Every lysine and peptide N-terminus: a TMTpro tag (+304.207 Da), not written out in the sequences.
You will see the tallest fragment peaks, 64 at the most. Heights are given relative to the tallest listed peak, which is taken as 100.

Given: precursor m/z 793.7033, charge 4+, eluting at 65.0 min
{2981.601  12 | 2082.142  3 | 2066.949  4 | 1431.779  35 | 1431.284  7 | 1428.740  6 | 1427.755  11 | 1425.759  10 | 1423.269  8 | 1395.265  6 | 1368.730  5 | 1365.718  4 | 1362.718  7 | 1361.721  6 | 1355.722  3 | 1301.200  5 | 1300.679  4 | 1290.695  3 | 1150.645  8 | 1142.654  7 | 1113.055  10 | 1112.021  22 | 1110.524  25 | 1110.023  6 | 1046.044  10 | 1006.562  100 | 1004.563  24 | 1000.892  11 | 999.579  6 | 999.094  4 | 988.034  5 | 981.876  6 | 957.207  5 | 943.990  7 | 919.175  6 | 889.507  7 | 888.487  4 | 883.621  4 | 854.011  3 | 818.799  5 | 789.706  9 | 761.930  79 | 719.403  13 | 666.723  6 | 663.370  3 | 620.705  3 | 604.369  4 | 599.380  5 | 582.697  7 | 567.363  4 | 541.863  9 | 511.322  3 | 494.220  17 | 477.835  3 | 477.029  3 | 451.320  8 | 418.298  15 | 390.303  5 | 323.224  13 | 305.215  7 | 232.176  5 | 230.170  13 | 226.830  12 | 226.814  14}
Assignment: LWDAVTGQHDKDDQAKK (0.90)
Modifications: only the fixed ones; Molecular formula: C116[13C]28H231N29[15N]8O41; Calculated monoisotopic mass: 3170.7830 Da; Precursor mass error: +0.3 ppm; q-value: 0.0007; Precursor neutral mass: 3170.784 Da; Stretches of unproven order: A4-V5, T6-Q8, D10-D12
Annotated peaks: tag ion (305.215), a1 (390.303), b1 (418.298), y1 (451.320), y3(2+) (477.835), y4(2+) (541.863), y5(2+) (599.380), b2 (604.369), y8(3+) (620.705), b3 (719.403), y2 (883.621), b5 (889.507), b12(2+) (988.034), y9(2+) (999.094), y16-H2O(2+) (1368.730)

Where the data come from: Digestion of the proteins employed trypsin. These spectra were measured on Orbitrap Fusion Lumos.